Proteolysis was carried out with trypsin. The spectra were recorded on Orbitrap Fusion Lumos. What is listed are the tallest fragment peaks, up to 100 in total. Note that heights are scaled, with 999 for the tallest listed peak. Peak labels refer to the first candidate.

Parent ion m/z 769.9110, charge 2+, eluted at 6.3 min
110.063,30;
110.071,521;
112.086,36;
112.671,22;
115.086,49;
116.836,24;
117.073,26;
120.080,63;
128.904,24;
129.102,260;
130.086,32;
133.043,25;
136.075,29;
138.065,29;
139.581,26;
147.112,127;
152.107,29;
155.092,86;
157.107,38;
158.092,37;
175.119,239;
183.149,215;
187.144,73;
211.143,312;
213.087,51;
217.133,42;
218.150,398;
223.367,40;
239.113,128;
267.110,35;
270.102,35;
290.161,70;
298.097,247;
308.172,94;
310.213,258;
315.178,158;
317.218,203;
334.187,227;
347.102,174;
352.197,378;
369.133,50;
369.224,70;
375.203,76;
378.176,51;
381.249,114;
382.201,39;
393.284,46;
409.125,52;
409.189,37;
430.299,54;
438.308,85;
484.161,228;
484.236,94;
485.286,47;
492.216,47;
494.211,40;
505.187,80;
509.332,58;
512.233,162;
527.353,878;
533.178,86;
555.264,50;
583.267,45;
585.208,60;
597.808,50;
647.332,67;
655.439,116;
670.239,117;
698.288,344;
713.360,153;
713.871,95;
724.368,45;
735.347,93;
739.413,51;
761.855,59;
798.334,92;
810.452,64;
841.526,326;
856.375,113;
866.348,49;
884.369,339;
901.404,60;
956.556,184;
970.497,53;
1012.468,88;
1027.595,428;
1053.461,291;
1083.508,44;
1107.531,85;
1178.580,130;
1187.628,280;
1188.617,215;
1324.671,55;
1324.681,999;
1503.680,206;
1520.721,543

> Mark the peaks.
147.112: y1 | 218.150: y2 | 317.218: y3 | 430.299: y4 | 527.353: y5 | 655.439: y6 | 841.526: y7 | 956.556: y8 | 1027.595: y9 | 1187.628: y10 | 1324.681: y11 | 713.360: y12^2+ | 352.197: b3 | 512.233: b4 | 583.267: b5 | 698.288: b6 | 884.369: b7 | 1012.468: b8 | 555.264: b9^2+ | 129.102: y1-H2O | 130.086: y1-NH3 | 334.187: b3-H2O | 494.211: b4-H2O | 866.348: b7-H2O | 187.144: a2 | 484.236: a4 | 856.375: a7 | 183.149: PL-CO internal | 211.143: PL internal | 239.113: TH internal | 270.102: HC[Carbamidomethyl]-CO internal | 298.097: HC[Carbamidomethyl] internal | 310.213: PLV internal | 347.102: C[Carbamidomethyl]AD internal | 369.133: HC[Carbamidomethyl]A internal | 381.249: PLVA internal | 438.308: KPLV internal | 484.161: HC[Carbamidomethyl]AD internal | 533.178: C[Carbamidomethyl]ADW internal | 110.071: Imm-H | 133.043: Imm-C(cam)

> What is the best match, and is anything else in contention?
- LTHC[Carbamidomethyl]ADWKPLVAK (99%)

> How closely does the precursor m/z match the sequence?
Expected m/z 769.9110; deviation 0.0 ppm.

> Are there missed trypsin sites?
The peptide contains none.

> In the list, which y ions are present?
y1, y2, y3, y4, y5, y6, y7, y8, y9, y10, y11 and y12.

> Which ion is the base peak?
At m/z 1324.681 the ion is y11, which denotes the last 11 residues (HCADWKPLVAK), charge 1+.